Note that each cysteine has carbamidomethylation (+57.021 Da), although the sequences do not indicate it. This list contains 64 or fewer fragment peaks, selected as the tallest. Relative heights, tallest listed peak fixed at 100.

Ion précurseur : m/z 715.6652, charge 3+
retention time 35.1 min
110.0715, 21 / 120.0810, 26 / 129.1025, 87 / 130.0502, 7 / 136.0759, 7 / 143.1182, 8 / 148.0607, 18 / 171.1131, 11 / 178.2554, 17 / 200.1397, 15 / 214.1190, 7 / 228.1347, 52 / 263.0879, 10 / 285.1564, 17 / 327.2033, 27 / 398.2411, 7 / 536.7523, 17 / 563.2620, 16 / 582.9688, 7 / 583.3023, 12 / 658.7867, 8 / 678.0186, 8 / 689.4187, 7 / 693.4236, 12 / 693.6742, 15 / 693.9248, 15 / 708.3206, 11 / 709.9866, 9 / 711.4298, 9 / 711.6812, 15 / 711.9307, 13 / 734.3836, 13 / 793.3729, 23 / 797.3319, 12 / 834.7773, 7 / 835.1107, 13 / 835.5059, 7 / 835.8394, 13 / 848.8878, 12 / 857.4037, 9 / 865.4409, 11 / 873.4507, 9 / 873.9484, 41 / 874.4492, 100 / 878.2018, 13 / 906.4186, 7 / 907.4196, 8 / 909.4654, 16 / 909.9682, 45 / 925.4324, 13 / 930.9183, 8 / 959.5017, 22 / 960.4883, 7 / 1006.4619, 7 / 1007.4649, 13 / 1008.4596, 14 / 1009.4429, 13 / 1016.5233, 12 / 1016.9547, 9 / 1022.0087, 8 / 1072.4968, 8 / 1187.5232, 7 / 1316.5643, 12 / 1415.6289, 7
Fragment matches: 148.0607 y1 +E, 263.0879 y2 +D, 797.3319 y6, 925.4324 y7 +K, 1072.4968 y8 +F, 536.7523 y8++, 1187.5232 y9 +D, 1316.5643 y10 +E, 658.7867 y10++, 1415.6289 y11 +V, 708.3206 y11++, 793.3729 y13++ +GL, 857.4037 y14++ +Q, 930.9183 y15++ +M[Oxidation], 171.1131 b2 +LG, 285.1564 b3 +N, 130.0502 y1-H2O, 907.4196 y7-H2O, 848.8878 y14-NH3++, 143.1182 a2, 709.9866 precursor-NH3+++, 398.2411 int QGLV, 120.0810 immonium F, 136.0759 immonium Y
Proposed peptide: LGNM[Oxidation]QGLVEDFKNKYEDE (prob. 99%)
Monoisotopic mass: 2143.9732 Da
Bond coverage: 12 of 17
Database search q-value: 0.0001
Taxon: Homo sapiens

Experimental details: The sample was prepared from Homo sapiens. Recorded for this sample: material: cell lysate affinity pull-down; extract: anti-HA pull-down. Protease used: Glu-C. Note that the data were acquired on Orbitrap Fusion Lumos with HCD fragmentation.